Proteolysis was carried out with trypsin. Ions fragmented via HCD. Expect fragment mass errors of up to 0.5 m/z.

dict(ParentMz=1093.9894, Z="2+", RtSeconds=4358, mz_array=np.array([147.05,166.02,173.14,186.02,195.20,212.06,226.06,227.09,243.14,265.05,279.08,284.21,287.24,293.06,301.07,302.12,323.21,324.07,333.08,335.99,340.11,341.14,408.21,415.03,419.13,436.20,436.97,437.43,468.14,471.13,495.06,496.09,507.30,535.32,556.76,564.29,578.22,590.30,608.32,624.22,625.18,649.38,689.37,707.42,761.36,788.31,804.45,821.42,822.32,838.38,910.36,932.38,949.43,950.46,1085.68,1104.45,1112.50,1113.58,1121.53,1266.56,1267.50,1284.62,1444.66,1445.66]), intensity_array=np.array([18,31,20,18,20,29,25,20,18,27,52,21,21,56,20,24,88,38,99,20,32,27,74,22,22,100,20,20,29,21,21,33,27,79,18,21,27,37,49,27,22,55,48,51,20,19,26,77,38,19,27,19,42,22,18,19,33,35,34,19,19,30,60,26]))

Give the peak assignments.
b8 (821.42) | y3 (408.21) | b13 (1444.66) | y2 (279.08) | b7 (707.42) | b6 (608.32) | b7-H2O (689.37) | b8 M+1 (822.32) | b6-H2O (590.30) | b11 (1121.53) | y1 (166.02) | b12 (1284.62) | b13 M+1 (1445.66) | b8-NH3 (804.45) | b2 (173.14) | b11-NH3 (1104.45) | b12-NH3 (1267.50) | b12-H2O (1266.56)

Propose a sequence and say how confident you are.
1) ATPPQIVNGDQYC(+57.02)GDYELF (prob. 0.99)

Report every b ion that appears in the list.
b2, b6, b7, b8, b11, b12 and b13.